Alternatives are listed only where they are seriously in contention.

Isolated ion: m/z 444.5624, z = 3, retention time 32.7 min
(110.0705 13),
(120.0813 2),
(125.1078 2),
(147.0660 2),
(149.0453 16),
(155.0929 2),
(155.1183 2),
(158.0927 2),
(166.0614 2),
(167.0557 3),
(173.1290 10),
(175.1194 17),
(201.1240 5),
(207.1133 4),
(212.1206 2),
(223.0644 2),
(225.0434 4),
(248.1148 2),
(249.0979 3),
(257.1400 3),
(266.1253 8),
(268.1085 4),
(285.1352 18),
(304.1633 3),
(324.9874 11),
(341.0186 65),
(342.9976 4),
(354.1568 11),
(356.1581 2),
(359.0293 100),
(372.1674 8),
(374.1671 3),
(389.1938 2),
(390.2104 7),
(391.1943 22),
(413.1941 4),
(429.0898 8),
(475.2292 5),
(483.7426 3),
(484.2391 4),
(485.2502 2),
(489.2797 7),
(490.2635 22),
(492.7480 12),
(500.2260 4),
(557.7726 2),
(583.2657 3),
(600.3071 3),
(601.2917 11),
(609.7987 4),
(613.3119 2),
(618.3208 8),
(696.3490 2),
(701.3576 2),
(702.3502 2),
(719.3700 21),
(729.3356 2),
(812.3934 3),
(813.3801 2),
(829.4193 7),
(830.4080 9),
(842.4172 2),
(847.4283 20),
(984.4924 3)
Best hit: LSFHQTQVSQ(+0.98)R
Reliability: 0.99
Molecular formula: C57H90N18O19
Monoisotopic mass: 1330.6630 Da
Explained intensity: 50%
Bond coverage: 10 of 10
Precursor neutral mass: 1330.665 Da
Order not shown by the fragments: none
Fragment annotation:
(110.0705 13) immonium H,
(120.0813 2) immonium F,
(125.1078 2) ?,
(147.0660 2) ?,
(149.0453 16) ?,
(155.0929 2) ?,
(155.1183 2) ?,
(158.0927 2) y1-NH3,
(166.0614 2) ?,
(167.0557 3) ?,
(173.1290 10) a2,
(175.1194 17) y1,
(201.1240 5) b2,
(207.1133 4) ?,
(212.1206 2) ?,
(223.0644 2) ?,
(225.0434 4) ?,
(248.1148 2) ?,
(249.0979 3) ?,
(257.1400 3) int. FH-CO,
(266.1253 8) int. HQ,
(268.1085 4) ?,
(285.1352 18) int. FH,
(304.1633 3) y2,
(324.9874 11) ?,
(341.0186 65) ?,
(342.9976 4) ?,
(354.1568 11) int. SFH-H2O,
(356.1581 2) ?,
(359.0293 100) ?,
(372.1674 8) int. SFH,
(374.1671 3) y3-NH3,
(389.1938 2) ?,
(390.2104 7) ?,
(391.1943 22) y3,
(413.1941 4) int. FHQ,
(429.0898 8) ?,
(475.2292 5) ?,
(483.7426 3) y8-H2O++,
(484.2391 4) y8-NH3++,
(485.2502 2) b4,
(489.2797 7) ?,
(490.2635 22) y4,
(492.7480 12) y8++,
(500.2260 4) int. SFHQ,
(557.7726 2) y9-NH3++,
(583.2657 3) ?,
(600.3071 3) y5-H2O,
(601.2917 11) y5-NH3,
(609.7987 4) y10++,
(613.3119 2) b5,
(618.3208 8) y5,
(696.3490 2) b6-H2O,
(701.3576 2) y6-H2O,
(702.3502 2) y6-NH3,
(719.3700 21) y6,
(729.3356 2) ?,
(812.3934 3) ?,
(813.3801 2) ?,
(829.4193 7) y7-H2O,
(830.4080 9) y7-NH3,
(842.4172 2) b7,
(847.4283 20) y7,
(984.4924 3) y8

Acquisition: The sample material stems from Homo sapiens. Protease used: trypsin. Frag. method: HCD.